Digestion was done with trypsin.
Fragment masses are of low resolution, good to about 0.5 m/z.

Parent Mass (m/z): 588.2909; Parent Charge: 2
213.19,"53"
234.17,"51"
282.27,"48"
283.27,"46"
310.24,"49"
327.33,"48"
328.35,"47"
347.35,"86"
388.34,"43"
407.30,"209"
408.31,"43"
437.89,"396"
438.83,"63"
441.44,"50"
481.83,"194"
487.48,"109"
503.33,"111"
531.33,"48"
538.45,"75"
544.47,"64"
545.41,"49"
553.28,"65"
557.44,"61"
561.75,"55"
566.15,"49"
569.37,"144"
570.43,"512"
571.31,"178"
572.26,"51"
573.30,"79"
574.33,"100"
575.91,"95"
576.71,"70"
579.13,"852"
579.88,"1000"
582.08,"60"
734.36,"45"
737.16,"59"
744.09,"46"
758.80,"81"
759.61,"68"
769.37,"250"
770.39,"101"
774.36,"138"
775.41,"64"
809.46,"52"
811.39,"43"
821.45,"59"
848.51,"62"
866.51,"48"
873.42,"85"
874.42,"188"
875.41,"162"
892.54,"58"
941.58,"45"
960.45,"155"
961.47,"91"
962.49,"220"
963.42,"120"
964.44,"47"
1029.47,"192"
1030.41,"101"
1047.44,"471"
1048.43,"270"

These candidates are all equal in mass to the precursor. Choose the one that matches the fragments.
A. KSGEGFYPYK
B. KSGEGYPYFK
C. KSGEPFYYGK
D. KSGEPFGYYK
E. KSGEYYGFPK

A
Counting the matched b and y ions gives 9 for A, 5 for B, 5 for C, 6 for D and 5 for E.

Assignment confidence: 99%
Ions assigned:
- 310.24: y2
- 407.30: y3
- 570.43: y4
- 774.36: y6
- 960.45: y8
- 1047.44: y9
- 769.37: b7
- 866.51: b8
- 1029.47: b9
- 553.28: y4-NH3
- 848.51: b8-H2O
- 579.13: prec-H2O^2
- 408.31: y3+i
- 571.31: y4+i
- 770.39: b7+i
- 775.41: y6+i
- 961.47: y8+i
- 1030.41: b9+i
- 1048.43: y9+i